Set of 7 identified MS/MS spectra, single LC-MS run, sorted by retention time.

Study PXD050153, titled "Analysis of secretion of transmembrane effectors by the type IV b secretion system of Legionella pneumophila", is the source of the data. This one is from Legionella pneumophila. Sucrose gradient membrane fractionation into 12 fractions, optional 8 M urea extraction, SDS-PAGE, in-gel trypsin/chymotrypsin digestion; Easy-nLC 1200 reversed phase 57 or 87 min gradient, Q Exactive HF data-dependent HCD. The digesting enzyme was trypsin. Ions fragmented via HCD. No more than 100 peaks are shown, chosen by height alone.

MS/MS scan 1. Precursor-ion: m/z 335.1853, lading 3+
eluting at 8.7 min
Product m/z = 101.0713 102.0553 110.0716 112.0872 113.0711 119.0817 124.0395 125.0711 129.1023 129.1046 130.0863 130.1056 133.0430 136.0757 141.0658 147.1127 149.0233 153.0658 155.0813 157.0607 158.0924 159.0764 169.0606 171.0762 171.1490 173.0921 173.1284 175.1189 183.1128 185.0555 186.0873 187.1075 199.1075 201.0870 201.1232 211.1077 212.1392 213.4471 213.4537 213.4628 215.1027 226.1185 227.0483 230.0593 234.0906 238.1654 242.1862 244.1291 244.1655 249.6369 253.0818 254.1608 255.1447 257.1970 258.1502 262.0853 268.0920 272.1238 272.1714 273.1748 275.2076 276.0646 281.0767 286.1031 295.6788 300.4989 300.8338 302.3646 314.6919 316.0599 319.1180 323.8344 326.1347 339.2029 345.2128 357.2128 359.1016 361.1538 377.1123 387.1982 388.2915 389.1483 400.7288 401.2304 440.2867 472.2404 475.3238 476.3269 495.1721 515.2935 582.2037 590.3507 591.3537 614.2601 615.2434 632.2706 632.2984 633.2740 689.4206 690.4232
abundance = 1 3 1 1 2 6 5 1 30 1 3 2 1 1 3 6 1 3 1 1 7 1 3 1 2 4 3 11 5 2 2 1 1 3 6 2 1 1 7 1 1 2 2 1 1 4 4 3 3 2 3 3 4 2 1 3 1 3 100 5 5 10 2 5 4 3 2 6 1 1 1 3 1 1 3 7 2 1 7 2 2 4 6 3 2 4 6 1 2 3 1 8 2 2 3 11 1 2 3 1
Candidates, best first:
1) NAEVDSIKK (0.99)
Modifications: none | Explained intensity: 25% | Bond coverage: 7 of 8 | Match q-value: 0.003 | Measured neutral mass: 1002.534 Da | Residues the ladder does not order: N1-A2
Peak labels:
| m/z | ion |
|---|---|
| 129.1023 | y1-18 |
| 590.3507 | y5 |
| 158.0924 | a2 |
| 147.1127 | y1 |
| 400.7288 | y7-18^2+ |
| 475.3238 | y4 |
| 275.2076 | y2 |
| 238.1654 | y4^2+ |
| 295.6788 | y5^2+ |
| 345.2128 | y6^2+ |
| 102.0553 | Imm-E |
| 130.0863 | y1-17 |
| 169.0606 | b2-17 |
| 689.4206 | y6 |
| 401.2304 | y7-18^2+ isotope |
| 186.0873 | b2 |
| 591.3537 | y5 isotope |
| 388.2915 | y3 |
| 130.1056 | y1-18 isotope |
| 257.1970 | y2-18 |
| 690.4232 | y6 isotope |
| 476.3269 | y4 isotope |

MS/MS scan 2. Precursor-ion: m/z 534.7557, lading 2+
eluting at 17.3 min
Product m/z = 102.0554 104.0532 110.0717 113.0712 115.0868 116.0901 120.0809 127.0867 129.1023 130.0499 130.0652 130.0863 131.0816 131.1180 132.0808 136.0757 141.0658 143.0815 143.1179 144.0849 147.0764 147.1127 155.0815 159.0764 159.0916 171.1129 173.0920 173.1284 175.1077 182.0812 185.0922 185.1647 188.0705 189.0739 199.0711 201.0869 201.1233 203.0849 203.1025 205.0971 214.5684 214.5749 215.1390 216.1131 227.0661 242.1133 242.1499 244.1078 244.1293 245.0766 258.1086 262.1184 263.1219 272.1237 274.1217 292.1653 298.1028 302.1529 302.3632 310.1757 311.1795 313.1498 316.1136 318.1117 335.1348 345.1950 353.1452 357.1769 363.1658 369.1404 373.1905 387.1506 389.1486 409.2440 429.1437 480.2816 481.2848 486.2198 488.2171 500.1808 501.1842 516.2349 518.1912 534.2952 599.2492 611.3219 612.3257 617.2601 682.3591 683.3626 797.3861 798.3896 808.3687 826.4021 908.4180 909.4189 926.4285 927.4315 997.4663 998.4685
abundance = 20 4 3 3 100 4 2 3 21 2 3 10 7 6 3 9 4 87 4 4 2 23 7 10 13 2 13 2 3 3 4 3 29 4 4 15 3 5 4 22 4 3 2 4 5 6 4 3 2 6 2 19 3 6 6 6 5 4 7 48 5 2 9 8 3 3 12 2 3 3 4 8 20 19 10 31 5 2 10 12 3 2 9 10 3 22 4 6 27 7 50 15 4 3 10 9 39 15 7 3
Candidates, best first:
1) AAEDAMAVYK (0.99)
Modifications: none | Explained intensity: 70% | Bond coverage: 9 of 9 | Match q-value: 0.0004 | Organism: Legionella pneumophila | Measured neutral mass: 1067.497 Da | Residues the ladder does not order: none
Peak labels:
| m/z | ion |
|---|---|
| 115.0868 | a2 |
| 143.0815 | b2 |
| 797.3861 | y7 |
| 310.1757 | y2 |
| 926.4285 | y8 |
| 480.2816 | y4 |
| 682.3591 | y6 |
| 147.1127 | y1 |
| 611.3219 | y5 |
| 129.1023 | y1-18 |
| 102.0554 | Imm-E |
| 389.1486 | internal-DAMA |
| 409.2440 | y3 |
| 927.4315 | y8 isotope |
| 201.0869 | internal-AE |
| 798.3896 | y7 isotope |
| 173.0920 | internal-AE-28 |
| 130.0863 | y1-17 |
| 908.4180 | y8-18 |
| 909.4189 | y8-18 isotope |
| 316.1136 | internal-AED |
| 136.0757 | Imm-Y |
| 318.1117 | internal-DAM |
| 387.1506 | b4 |
| 997.4663 | y9 |
| 683.3626 | y6 isotope |
| 292.1653 | y2-18 |
| 274.1217 | internal-AMA |
| 245.0766 | internal-ED |
| 272.1237 | b3 |
| 481.2848 | y4 isotope |
| 298.1028 | internal-AED-18 |
| 227.0661 | internal-ED-18 |
| 203.0849 | internal-AM |
| 311.1795 | y2 isotope |
| 302.1529 | internal-MAV |
| 612.3257 | y5 isotope |
| 373.1905 | internal-AMAV |
| 104.0532 | Imm-M |
| 116.0901 | a2 isotope |
| 144.0849 | b2 isotope |
| 143.1179 | internal-AV-28 |
| 998.4685 | y9 isotope |
| 369.1404 | b4-18 |
| 244.1293 | a3 |
| 171.1129 | internal-AV |

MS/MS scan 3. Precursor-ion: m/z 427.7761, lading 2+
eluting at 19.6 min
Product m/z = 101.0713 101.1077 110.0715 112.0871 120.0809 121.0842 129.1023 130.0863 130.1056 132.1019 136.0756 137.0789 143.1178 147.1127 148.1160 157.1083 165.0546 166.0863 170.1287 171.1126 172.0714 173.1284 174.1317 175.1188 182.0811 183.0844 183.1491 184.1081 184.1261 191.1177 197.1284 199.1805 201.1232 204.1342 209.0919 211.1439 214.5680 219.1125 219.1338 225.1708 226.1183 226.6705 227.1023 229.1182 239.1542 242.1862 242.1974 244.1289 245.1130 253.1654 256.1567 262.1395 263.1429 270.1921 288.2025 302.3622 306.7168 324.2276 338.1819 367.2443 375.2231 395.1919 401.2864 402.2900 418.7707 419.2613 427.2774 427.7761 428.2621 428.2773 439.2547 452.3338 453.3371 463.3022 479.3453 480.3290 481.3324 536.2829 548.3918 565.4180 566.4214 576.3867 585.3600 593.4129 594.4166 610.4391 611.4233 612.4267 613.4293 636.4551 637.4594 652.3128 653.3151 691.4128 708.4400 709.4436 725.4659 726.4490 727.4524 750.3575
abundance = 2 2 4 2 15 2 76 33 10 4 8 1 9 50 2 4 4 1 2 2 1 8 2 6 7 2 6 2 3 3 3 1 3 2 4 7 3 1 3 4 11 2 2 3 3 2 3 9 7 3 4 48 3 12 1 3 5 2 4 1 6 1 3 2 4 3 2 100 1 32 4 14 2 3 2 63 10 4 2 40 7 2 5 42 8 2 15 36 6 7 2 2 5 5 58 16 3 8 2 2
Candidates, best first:
1) RLPLIDK (0.99)
Modifications: none | Explained intensity: 73% | Bond coverage: 5 of 6 | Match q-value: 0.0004 | Measured neutral mass: 853.538 Da | Residues the ladder does not order: R1-L2
Peak labels:
| m/z | ion |
|---|---|
| 427.7761 | parent^2+ |
| 129.1023 | y1-18 |
| 480.3290 | b4 |
| 708.4400 | b6 |
| 147.1127 | y1 |
| 262.1395 | y2 |
| 593.4129 | b5 |
| 565.4180 | a5 |
| 130.0863 | y1-17 |
| 428.2773 | parent^2+ isotope |
| 709.4436 | b6 isotope |
| 452.3338 | a4 |
| 270.1921 | b2 |
| 130.1056 | y1-18 isotope |
| 481.3324 | b4 isotope |
| 244.1289 | y2-18 |
| 594.4166 | b5 isotope |
| 566.4214 | a5 isotope |
| 245.1130 | y2-17 |
| 211.1439 | internal-LP |
| 375.2231 | y3 |
| 183.1491 | internal-LP-28 |
| 585.3600 | y5 |
| 691.4128 | b6-17 |
| 439.2547 | internal-PLID |
| 418.7707 | parent-18^2+ |
| 229.1182 | internal-ID |
| 242.1974 | a2 |
| 253.1654 | b2-17 |
| 263.1429 | y2 isotope |
| 201.1232 | internal-ID-28 |
| 419.2613 | parent-17^2+ |
| 463.3022 | b4-17 |
| 101.1077 | Imm-K |
| 324.2276 | internal-LPL |
| 112.0871 | Imm-R-17 |
| 453.3371 | a4 isotope |
| 148.1160 | y1 isotope |
| 576.3867 | b5-17 |
| 288.2025 | b5-18^2+ |
| 367.2443 | b3 |

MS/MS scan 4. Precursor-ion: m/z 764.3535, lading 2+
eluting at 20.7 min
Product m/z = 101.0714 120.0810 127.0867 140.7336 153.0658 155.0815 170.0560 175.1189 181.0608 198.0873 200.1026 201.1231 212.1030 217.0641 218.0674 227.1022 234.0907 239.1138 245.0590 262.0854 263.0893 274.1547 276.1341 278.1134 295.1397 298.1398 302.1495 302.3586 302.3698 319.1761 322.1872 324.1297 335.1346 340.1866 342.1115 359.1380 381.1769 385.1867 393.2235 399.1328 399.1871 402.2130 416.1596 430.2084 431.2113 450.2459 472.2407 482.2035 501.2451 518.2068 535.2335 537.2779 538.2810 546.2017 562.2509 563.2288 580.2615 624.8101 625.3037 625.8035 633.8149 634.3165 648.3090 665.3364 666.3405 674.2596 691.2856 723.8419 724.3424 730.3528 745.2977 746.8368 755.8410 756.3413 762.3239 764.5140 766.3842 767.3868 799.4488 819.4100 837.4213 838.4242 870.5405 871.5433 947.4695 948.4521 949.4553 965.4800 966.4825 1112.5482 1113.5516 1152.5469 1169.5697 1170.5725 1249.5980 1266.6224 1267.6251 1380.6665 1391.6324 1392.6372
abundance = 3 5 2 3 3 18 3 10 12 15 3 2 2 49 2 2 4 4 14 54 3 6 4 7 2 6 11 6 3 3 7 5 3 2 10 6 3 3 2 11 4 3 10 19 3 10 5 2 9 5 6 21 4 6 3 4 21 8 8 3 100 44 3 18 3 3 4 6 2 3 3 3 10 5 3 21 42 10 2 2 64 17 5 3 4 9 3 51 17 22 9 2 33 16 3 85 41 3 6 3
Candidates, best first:
1) M[+15.9949]NPGFQATQSGAFR (0.99)
Modifications: oxidation on M1 | Explained intensity: 80% | Bond coverage: 13 of 13 | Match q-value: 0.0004 | Measured neutral mass: 1526.692 Da | Residues the ladder does not order: none
Peak labels:
| m/z | ion |
|---|---|
| 633.8149 | y12^2+ |
| 1266.6224 | y12 |
| 837.4213 | y8 |
| 262.0854 | b2 |
| 965.4800 | y9 |
| 634.3165 | y12^2+ isotope |
| 766.3842 | y7 |
| 1267.6251 | y12 isotope |
| 1169.5697 | y11 |
| 1112.5482 | y10 |
| 537.2779 | y5 |
| 430.2084 | internal-PGFQ |
| 665.3364 | y6 |
| 155.0815 | internal-PG |
| 966.4825 | y9 isotope |
| 838.4242 | y8 isotope |
| 1170.5725 | y11 isotope |
| 198.0873 | b2-64 |
| 245.0590 | b2-17 |
| 302.1495 | internal-PGF |
| 399.1328 | b4-17 |
| 755.8410 | parent-17^2+ |
| 342.1115 | b3-17 |
| 175.1189 | y1 |
| 450.2459 | y4 |
| 416.1596 | b4 |
| 767.3868 | y7 isotope |
| 1113.5516 | y10 isotope |
| 501.2451 | internal-PGFQA |
| 948.4521 | y9-17 |
| 625.3037 | y12-17^2+ |
| 624.8101 | y12-18^2+ |
| 322.1872 | y2 |
| 359.1380 | b3 |
| 535.2335 | a5 |
| 546.2017 | b5-17 |
| 120.0810 | Imm-F |
| 756.3413 | parent-17^2+ isotope |
| 947.4695 | y9-18 |
| 563.2288 | b5 |
| 538.2810 | y5 isotope |
| 234.0907 | a2 |
| 276.1341 | internal-FQ |
| 691.2856 | b6 |
| 625.8035 | y12-17^2+ isotope |
| 1249.5980 | y12-17 |
| 666.3405 | y6 isotope |
| 101.0714 | Imm-Q |
| 762.3239 | b7 |
| 648.3090 | y6-17 |
| 1380.6665 | y13 |
| 263.0893 | b2 isotope |
| 674.2596 | b6-17 |
| 200.1026 | internal-QA |
| 949.4553 | y9-17 isotope |
| 745.2977 | b7-17 |
| 431.2113 | internal-PGFQ isotope |
| 393.2235 | y3 |
| 295.1397 | b3-64 |
| 1152.5469 | y11-17 |
| 819.4100 | y8-18 |
| 127.0867 | internal-PG-28 |
| 212.1030 | internal-NP |

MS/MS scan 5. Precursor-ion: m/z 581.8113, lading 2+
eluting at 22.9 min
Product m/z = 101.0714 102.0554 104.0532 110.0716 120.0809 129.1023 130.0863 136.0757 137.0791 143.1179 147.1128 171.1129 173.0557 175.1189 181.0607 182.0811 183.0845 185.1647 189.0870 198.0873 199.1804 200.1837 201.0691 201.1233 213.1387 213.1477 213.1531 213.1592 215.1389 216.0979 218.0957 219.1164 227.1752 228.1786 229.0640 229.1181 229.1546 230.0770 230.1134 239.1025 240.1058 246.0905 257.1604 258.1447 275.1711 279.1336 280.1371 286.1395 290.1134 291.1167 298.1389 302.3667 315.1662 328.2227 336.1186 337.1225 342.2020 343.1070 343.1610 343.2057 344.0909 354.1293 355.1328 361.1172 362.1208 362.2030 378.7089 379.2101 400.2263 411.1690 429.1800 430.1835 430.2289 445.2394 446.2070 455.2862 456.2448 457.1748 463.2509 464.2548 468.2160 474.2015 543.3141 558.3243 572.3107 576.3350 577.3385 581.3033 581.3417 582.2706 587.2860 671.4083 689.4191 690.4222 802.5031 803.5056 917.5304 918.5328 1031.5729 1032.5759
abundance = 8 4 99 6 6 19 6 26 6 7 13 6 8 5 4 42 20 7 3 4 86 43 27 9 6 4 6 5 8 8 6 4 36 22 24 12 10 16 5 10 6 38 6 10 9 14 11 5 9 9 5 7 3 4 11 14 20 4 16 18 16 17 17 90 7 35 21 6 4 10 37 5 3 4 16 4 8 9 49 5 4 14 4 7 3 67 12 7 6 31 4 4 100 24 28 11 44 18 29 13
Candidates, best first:
1) MNDIILTSQK (0.99)
Modifications: none | Explained intensity: 65% | Bond coverage: 9 of 9 | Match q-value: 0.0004 | Organism: Legionella pneumophila | Measured neutral mass: 1161.608 Da | Residues the ladder does not order: none
Peak labels:
| m/z | ion |
|---|---|
| 689.4191 | y6 |
| 104.0532 | Imm-M |
| 361.1172 | b3 |
| 199.1804 | internal-II-28 |
| 576.3350 | y5 |
| 463.2509 | y4 |
| 917.5304 | y8 |
| 246.0905 | b2 |
| 227.1752 | internal-II |
| 362.2030 | y3 |
| 1031.5729 | y9 |
| 802.5031 | y7 |
| 690.4222 | y6 isotope |
| 229.0640 | b2-17 |
| 342.2020 | internal-DII |
| 129.1023 | y1-18 |
| 918.5328 | y8 isotope |
| 230.0770 | internal-ND |
| 343.1610 | internal-NDI |
| 344.0909 | b3-17 |
| 446.2070 | a4 |
| 474.2015 | b4 |
| 1032.5759 | y9 isotope |
| 147.1128 | y1 |
| 229.1181 | internal-DI |
| 577.3385 | y5 isotope |
| 803.5056 | y7 isotope |
| 258.1447 | y2-17 |
| 201.1233 | internal-DI-28 |
| 275.1711 | y2 |
| 457.1748 | b4-17 |
| 215.1389 | internal-LT |
| 216.0979 | internal-SQ |
| 101.0714 | Imm-Q |
| 456.2448 | internal-NDII |
| 362.1208 | b3 isotope |
| 558.3243 | y5-18 |
| 257.1604 | y2-18 |
| 130.0863 | y1-17 |
| 218.0957 | a2 |
| 464.2548 | y4 isotope |
| 671.4083 | y6-18 |
| 455.2862 | internal-DIIL |
| 198.0873 | internal-SQ-18 |
| 445.2394 | y4-18 |
| 587.2860 | b5 |
| 343.1070 | b3-18 |
| 328.2227 | internal-ILT |
| 430.2289 | internal-LTSQ |
| 189.0870 | internal-TS |

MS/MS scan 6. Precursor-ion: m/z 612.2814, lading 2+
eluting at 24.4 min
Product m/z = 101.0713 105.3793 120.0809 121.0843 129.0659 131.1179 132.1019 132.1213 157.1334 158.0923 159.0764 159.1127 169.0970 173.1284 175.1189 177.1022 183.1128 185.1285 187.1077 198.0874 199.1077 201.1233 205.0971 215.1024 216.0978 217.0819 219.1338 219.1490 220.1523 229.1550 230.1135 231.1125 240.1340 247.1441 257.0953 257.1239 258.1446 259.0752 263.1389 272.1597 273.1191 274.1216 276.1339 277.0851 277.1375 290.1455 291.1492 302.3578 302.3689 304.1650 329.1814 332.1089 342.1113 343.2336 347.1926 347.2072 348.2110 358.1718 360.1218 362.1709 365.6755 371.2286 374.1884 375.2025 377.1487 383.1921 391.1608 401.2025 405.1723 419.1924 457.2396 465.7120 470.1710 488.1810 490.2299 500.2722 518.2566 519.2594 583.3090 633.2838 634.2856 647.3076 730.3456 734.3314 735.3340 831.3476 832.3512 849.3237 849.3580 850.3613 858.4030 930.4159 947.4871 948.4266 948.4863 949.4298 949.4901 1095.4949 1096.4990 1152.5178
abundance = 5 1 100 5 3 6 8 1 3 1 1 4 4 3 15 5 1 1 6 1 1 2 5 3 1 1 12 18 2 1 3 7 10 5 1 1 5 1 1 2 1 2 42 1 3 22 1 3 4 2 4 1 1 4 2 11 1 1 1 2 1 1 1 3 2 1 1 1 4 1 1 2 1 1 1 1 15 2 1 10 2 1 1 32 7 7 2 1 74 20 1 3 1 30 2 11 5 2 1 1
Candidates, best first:
1) AGFVDTDLDDR (0.99)
Modifications: none | Explained intensity: 79% | Bond coverage: 10 of 10 | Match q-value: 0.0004 | Measured neutral mass: 1222.548 Da | Residues the ladder does not order: none
Peak labels:
| m/z | ion |
|---|---|
| 120.0809 | Imm-F |
| 849.3580 | y7 |
| 276.1339 | b3 |
| 734.3314 | y6 |
| 948.4266 | y8 |
| 290.1455 | y2 |
| 850.3613 | y7 isotope |
| 219.1490 | internal-FV-28 |
| 175.1189 | y1 |
| 518.2566 | y4 |
| 347.2072 | a4 |
| 949.4298 | y8 isotope |
| 633.2838 | y5 |
| 831.3476 | y7-18 |
| 735.3340 | y6 isotope |
| 187.1077 | internal-VD-28 |
| 101.0713 | a2 |
| 247.1441 | internal-FV |
| 177.1022 | internal-GF-28 |
| 205.0971 | internal-GF |
| 121.0843 | Imm-F isotope |
| 405.1723 | y3 |
| 129.0659 | b2 |
| 930.4159 | y8-18 |
| 277.1375 | b3 isotope |
| 215.1024 | internal-VD |
| 375.2025 | b4 |
| 362.1709 | internal-FVD |
| 832.3512 | y7-18 isotope |
| 304.1650 | internal-GFV |
| 1095.4949 | y9 |
| 634.2856 | y5 isotope |
| 519.2594 | y4 isotope |
| 465.7120 | y8-18^2+ |
| 220.1523 | internal-FV-28 isotope |
| 217.0819 | internal-DT |
| 419.1924 | internal-GFVD |
| 490.2299 | b5 |
| 158.0923 | y1-17 |
| 348.2110 | a4 isotope |
| 1152.5178 | y10 |
| 273.1191 | y2-17 |
| 1096.4990 | y9 isotope |
| 291.1492 | y2 isotope |
| 332.1089 | internal-DTD |

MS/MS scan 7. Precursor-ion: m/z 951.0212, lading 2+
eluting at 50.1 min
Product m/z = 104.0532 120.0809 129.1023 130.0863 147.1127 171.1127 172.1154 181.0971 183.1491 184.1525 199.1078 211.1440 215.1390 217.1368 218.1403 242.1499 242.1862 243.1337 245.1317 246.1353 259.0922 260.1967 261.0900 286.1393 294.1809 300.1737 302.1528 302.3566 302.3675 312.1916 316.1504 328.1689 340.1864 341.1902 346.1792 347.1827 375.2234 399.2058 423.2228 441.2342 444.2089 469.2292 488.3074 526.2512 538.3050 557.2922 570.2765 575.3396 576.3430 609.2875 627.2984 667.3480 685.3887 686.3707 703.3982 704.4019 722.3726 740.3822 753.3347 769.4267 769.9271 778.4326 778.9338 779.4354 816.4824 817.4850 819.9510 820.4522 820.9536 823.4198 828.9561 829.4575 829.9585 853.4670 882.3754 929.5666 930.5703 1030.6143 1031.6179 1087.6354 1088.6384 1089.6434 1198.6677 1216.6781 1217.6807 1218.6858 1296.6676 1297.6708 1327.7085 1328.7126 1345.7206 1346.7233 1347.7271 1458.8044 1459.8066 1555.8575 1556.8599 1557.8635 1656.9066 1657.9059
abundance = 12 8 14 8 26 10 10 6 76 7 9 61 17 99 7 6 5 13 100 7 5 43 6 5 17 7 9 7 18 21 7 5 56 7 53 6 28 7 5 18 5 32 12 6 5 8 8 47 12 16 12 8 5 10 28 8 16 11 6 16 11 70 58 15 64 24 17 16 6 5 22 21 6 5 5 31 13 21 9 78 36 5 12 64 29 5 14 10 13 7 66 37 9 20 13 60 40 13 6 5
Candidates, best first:
1) MLTPLEEGTILQSLDLK (0.99)
Modifications: none | Explained intensity: 91% | Bond coverage: 15 of 16 | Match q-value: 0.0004 | Measured neutral mass: 1900.028 Da | Residues the ladder does not order: M1-L2
Peak labels:
| m/z | ion |
|---|---|
| 245.1317 | b2 |
| 217.1368 | a2 |
| 1087.6354 | y10 |
| 183.1491 | internal-PL-28 |
| 778.4326 | y14^2+ |
| 1345.7206 | y12 |
| 1216.6781 | y11 |
| 816.4824 | y7 |
| 211.1440 | internal-PL |
| 1555.8575 | y14 |
| 778.9338 | y14^2+ isotope |
| 340.1864 | internal-PLE |
| 346.1792 | b3 |
| 575.3396 | y5 |
| 260.1967 | y2 |
| 1556.8599 | y14 isotope |
| 1346.7233 | y12 isotope |
| 1088.6384 | y10 isotope |
| 469.2292 | internal-PLEE |
| 929.5666 | y8 |
| 1217.6807 | y11 isotope |
| 375.2234 | y3 |
| 703.3982 | y6 |
| 147.1127 | y1 |
| 817.4850 | y7 isotope |
| 828.9561 | y15^2+ |
| 1030.6143 | y9 |
| 829.4575 | y15^2+ isotope |
| 312.1916 | internal-LTP |
| 1458.8044 | y13 |
| 441.2342 | internal-TPLE |
| 819.9510 | y15-18^2+ |
| 215.1390 | internal-LT |
| 294.1809 | internal-LTP-18 |
| 820.4522 | y15-18^2+ isotope |
| 769.4267 | y14-18^2+ |
| 779.4354 | y14^2+ 2nd isotope |
| 129.1023 | y1-18 |
| 1327.7085 | y12-18 |
| 1557.8635 | y14 2nd isotope |
| 930.5703 | y8 isotope |
| 243.1337 | internal-LE |
| 1459.8066 | y13 isotope |
| 104.0532 | Imm-M |
| 1198.6677 | y11-18 |
| 488.3074 | y4 |
| 627.2984 | internal-PLEEGT |
| 576.3430 | y5 isotope |
| 769.9271 | y14-18^2+ isotope |
| 686.3707 | y6-17 |
| 171.1127 | internal-TP-28 |
| 1031.6179 | y9 isotope |
| 1347.7271 | y12 2nd isotope |
| 199.1078 | internal-TP |
| 130.0863 | y1-17 |
| 704.4019 | y6 isotope |
| 667.3480 | b6-18 |
| 1328.7126 | y12-18 isotope |
| 246.1353 | b2 isotope |
| 341.1902 | internal-PLE isotope |
| 184.1525 | internal-PL-28 isotope |
| 316.1504 | internal-SLD |
| 218.1403 | a2 isotope |
| 347.1827 | b3 isotope |
| 1656.9066 | y15 |
| 181.0971 | internal-TP-18 |
| 526.2512 | internal-PLEEG |
| 820.9536 | y15-18^2+ 2nd isotope |
| 829.9585 | y15^2+ 2nd isotope |
| 242.1499 | internal-LQ |
| 259.0922 | internal-EE |
| 444.2089 | internal-QSLD |
| 328.1689 | b3-18 |
| 1218.6858 | y11 2nd isotope |
| 1657.9059 | y15 isotope |
| 242.1862 | y2-18 |
| 538.3050 | b5-18 |
| 1089.6434 | y10 2nd isotope |
| 685.3887 | y6-18 |